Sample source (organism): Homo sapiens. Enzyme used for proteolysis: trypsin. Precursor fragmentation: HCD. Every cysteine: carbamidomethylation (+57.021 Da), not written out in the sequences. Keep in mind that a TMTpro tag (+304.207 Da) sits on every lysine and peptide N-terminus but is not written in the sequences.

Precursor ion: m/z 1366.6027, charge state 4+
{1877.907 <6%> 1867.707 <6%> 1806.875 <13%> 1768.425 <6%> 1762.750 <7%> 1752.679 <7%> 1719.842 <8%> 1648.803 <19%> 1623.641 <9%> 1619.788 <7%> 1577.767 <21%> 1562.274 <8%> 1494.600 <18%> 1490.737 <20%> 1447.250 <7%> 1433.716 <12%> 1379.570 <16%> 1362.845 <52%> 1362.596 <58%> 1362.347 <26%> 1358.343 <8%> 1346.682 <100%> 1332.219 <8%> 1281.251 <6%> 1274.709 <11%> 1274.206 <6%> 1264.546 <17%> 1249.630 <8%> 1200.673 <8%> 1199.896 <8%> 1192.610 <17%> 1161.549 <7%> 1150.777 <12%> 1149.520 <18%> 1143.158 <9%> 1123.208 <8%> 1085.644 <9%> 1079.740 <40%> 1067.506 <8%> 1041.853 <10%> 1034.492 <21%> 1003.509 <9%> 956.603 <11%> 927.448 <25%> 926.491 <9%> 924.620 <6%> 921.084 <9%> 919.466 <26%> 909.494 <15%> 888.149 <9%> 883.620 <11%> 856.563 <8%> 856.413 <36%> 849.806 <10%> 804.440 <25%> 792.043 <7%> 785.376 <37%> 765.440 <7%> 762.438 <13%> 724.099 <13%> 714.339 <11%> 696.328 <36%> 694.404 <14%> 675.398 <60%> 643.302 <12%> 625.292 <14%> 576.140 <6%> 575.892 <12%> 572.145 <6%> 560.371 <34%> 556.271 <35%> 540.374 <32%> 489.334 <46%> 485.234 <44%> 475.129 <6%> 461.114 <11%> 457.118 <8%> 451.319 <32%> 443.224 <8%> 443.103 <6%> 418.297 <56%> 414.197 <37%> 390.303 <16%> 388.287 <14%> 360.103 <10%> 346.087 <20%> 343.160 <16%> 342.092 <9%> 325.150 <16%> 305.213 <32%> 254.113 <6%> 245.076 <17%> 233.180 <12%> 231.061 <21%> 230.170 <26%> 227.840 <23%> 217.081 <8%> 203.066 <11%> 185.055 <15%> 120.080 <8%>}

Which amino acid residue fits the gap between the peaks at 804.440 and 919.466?
The residue matching the gap of 115.026 is aspartate (D), residue mass 115.027.

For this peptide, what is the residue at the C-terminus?
It is lysine (K).

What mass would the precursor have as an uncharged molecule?
5462.382 Da, found by subtracting 1.00728 from the m/z and multiplying the difference by 4.

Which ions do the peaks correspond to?
y1 +K 451.32
y2 +K 883.62
y4 +PV 1079.74
y4++ 540.37
y5 +A 1150.78
y5++ 575.89
y6++ +K 792.04
y7++ +E 856.56
y8++ +E 921.08
y9++ +A 956.60
y11++ +EE 1085.64
y11+++ 724.10
y12++ +D 1143.16
y12+++ 762.44
y13++ +D 1200.67
y14++ +F 1274.21
y14+++ 849.81
y15+++ +D 888.15
y16+++ +D 926.49
b1 +L 418.30
b2 +A 489.33
b3 +A 560.37
b4 +D 675.40
b5 +E 804.44
b6 +D 919.47
b7 +D 1034.49
b8 +D 1149.52
b9 +D 1264.55
b10 +D 1379.57
b11 +D 1494.60
b12 +E 1623.64
b13 +E 1752.68
b14 +D 1867.71
a1 390.30
p-NH3++++ 1362.35
internal DED-H2O 342.09
internal DDD 346.09
internal DED 360.10
internal DDDD 461.11
internal DEDD 475.13
Imm-F 120.08
intact tag 305.21
y14++ isotope 1274.71
p-NH3++++ isotope 1362.60
p-NH3++++ 2nd isotope 1362.85

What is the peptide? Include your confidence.
LAADEDDDDDDEEDDDEDDDDDDFDDEEAEEKAPVKK
Match probability: 99%
Close rivals: nothing close

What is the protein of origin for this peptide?
Nucleophosmin (NPM1, P06748), residues 158 to 194.